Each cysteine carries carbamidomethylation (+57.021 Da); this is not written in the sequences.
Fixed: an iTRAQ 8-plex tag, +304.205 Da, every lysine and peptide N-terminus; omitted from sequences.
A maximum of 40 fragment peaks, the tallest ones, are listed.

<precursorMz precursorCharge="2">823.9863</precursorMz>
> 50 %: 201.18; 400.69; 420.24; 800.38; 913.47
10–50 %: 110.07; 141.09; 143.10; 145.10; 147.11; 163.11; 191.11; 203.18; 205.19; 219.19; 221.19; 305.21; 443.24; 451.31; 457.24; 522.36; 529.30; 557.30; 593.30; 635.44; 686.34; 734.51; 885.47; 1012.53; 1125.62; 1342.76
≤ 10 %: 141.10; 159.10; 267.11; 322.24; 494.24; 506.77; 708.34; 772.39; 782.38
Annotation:
451.31,y1 +K
522.36,y2 +A
635.44,y3 +I
734.51,y4 +V
420.24,b1 +D
557.30,b2 +H
686.34,b3 +E
800.38,b4 +N
400.69,b4 2+
913.47,b5 +I
457.24,b5 2+
1012.53,b6 +V
506.77,b6 2+
1125.62,b7 +I
782.38,b4-H2O
529.30,a2
772.39,a4
885.47,a5
267.11,internal HE
494.24,internal HENI
110.07,imm H
305.21,cleaved tag
Shortlist:
  DHENIVIAK (confident)
Modifications: only the fixed ones; Molecular formula: C59[13C]14H123N19[15N]2O21; Precursor error: -2.0 ppm; Cleavages seen: 8 of 8; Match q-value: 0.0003

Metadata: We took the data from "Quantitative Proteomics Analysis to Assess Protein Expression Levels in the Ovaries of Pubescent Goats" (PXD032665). The sample derives from Capra hircus. Sample conditions: strain: Anhui white goat; material: ovary; itraq mix: prepubertal and pubertal ovaries. The sample was digested using trypsin. Recorded on Q Exactive HF.